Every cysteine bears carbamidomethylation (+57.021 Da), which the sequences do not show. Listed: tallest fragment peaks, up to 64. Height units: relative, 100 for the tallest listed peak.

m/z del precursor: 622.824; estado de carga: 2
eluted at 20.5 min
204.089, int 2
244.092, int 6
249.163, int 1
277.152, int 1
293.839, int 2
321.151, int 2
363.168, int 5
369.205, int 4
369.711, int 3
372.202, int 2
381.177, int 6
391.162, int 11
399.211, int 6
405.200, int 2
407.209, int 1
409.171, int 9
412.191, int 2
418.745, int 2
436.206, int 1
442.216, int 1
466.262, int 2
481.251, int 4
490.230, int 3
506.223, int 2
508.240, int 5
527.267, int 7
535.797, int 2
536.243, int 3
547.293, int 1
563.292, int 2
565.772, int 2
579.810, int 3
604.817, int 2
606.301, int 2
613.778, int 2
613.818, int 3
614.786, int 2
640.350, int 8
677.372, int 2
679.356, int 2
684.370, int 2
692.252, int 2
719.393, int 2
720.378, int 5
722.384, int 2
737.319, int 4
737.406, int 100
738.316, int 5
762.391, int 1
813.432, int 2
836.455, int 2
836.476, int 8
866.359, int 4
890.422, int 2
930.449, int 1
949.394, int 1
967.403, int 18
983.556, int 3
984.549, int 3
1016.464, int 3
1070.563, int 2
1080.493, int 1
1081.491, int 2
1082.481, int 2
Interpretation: SSSFVPLQHSR
Confidence: firm
Share of listed intensity explained: 64%; Bond coverage: 7 of 10; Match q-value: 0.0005; Order not fixed by the main ion series: H9-R11
Assigned peaks:
y3: 399.211
y4: 527.267
y5: 640.350
y6: 737.406
y6++: 369.205
y7: 836.476
y7++: 418.745
y8: 983.556
y9: 1070.563
y9++: 535.797
b4: 409.171
b5: 508.240
y6-H2O: 719.393
y6-NH3: 720.378
b3-H2O: 244.092
b4-H2O: 391.162
b5-H2O: 490.230
a4: 381.177
p-H2O++: 613.818
internal-PLQHS: 563.292

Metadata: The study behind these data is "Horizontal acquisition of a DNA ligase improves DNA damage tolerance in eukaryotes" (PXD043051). Derived from Adineta vaga. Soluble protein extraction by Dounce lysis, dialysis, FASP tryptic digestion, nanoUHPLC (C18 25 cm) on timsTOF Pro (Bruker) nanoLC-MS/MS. Conditions of this sample: material: whole animal soluble protein extract. The proteins underwent trypsin digestion. What were the spectra measured on? timsTOF Pro.